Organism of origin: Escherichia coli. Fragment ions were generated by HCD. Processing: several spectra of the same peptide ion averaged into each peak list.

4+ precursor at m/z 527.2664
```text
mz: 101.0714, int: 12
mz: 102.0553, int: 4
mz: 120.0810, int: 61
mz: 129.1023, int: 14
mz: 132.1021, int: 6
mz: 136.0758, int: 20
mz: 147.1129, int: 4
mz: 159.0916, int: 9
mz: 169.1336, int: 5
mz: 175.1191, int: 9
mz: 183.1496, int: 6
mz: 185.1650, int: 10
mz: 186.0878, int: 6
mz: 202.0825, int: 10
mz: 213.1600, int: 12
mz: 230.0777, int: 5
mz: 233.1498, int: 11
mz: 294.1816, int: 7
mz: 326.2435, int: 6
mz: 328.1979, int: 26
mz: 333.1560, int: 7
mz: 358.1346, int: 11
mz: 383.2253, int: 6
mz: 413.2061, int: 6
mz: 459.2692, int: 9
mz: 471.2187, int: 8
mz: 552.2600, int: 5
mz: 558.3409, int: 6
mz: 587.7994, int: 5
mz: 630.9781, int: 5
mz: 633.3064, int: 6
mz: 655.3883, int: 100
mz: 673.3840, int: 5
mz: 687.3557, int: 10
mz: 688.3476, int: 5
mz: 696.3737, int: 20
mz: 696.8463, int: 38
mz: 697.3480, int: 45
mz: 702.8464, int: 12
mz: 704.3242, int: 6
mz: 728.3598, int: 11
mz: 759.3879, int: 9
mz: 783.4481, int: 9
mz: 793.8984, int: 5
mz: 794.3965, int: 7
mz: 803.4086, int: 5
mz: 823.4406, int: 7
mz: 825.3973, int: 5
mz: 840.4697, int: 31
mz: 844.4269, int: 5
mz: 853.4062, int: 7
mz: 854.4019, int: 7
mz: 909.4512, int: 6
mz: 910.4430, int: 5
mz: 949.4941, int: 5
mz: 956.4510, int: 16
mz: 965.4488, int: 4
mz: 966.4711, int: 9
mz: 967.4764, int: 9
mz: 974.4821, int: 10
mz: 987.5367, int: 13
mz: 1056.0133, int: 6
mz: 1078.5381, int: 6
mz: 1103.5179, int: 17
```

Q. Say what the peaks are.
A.
175.1191 y1
459.2692 y4
558.3409 y5
655.3883 y6
328.1979 y6^2+
783.4481 y7
840.4697 y8
987.5367 y9
230.0777 b2
358.1346 b3
471.2187 b4
728.3598 b6
413.2061 b7^2+
966.4711 b17^2+
823.4406 y8-17
202.0825 a2
186.0878 int. GQ
333.1560 int. FGQ
101.0714 Imm-Q
102.0553 Imm-E
120.0810 Imm-F

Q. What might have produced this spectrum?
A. NDQLKEPM(ox)FFGQPVNVAR
Chance of being right: 0.99

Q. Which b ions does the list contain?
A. b2, b3, b4, b6, b7 and b17.

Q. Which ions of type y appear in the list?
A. y1, y4, y5, y6, y7, y8 and y9.

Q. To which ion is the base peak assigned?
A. The m/z 655.3883 peak is y6, meaning the last 6 residues (PVNVAR), charge 1+.

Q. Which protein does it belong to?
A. Ribonucleoside-diphosphate reductase 1 subunit beta (nrdB, P69924), residues 11 to 28.